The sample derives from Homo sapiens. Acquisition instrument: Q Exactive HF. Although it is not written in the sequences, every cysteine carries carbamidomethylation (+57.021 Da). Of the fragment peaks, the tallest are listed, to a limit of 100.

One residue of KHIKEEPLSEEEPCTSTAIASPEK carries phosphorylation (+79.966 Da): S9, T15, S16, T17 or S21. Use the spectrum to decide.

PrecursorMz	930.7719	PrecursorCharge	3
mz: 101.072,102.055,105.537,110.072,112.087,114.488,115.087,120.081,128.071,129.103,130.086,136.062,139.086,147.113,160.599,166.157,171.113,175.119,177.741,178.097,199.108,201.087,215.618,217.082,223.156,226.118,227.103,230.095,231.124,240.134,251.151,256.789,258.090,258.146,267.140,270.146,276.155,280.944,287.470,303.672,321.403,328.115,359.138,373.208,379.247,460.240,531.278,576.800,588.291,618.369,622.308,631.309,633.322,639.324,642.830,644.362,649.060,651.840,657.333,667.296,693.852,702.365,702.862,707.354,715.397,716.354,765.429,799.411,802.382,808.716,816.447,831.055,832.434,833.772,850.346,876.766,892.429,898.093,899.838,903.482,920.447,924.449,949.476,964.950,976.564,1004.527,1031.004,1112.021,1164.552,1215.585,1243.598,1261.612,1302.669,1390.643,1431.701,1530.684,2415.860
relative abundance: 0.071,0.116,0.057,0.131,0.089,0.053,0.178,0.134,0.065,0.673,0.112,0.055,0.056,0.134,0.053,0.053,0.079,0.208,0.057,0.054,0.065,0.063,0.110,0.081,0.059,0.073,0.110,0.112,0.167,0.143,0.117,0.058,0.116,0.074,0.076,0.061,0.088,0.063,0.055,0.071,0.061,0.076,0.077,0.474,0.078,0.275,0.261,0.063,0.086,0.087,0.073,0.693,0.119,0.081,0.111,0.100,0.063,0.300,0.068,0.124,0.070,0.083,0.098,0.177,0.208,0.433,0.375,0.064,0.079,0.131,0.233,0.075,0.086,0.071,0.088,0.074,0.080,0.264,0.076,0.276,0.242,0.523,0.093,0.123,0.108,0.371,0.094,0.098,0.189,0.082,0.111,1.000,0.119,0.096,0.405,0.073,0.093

What is seen for y12++ at 631.309, y10+ at 1004.527 and y12+ at 1261.612 fits S9 and does not fit T15. The site that agrees with y12++ at 631.309, y10+ at 1004.527 and y12+ at 1261.612 is S9 and not S16. S9 accounts for y12++ at 631.309, y10+ at 1004.527 and y12+ at 1261.612, which T17 cannot do. The position is S9, as in KHIKEEPLS[Phospho]EEEPCTSTAIASPEK.

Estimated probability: 0.99
Ions assigned: [(102.06, "immonium E"), (110.07, "immonium H"), (129.10, "y1-H2O+"), (130.09, "y1-NH3+"), (147.11, "y1+"), (199.11, "internal-EP-CO"), (223.16, "internal-HI-CO"), (227.10, "internal-EP"), (230.10, "internal-PC-CO"), (251.15, "internal-HI"), (258.09, "internal-PC"), (258.15, "y2-H2O+"), (276.16, "y2+"), (359.14, "internal-PCT"), (373.21, "y3+"), (379.25, "b3+"), (460.24, "y4+"), (531.28, "y5+"), (618.37, "b5-H2O+"), (622.31, "y12-H2O++"), (631.31, "y12++"), (644.36, "y6+"), (651.84, "b11-H3PO4++"), (715.40, "y7+"), (716.35, "b12-H3PO4++"), (765.43, "b6+"), (816.45, "y8+"), (903.48, "y9+"), (1004.53, "y10+"), (1164.55, "y11+"), (1243.60, "y12-H2O+"), (1261.61, "y12+"), (1302.67, "b11-H3PO4+"), (1390.64, "y13+"), (1431.70, "b12-H3PO4+")]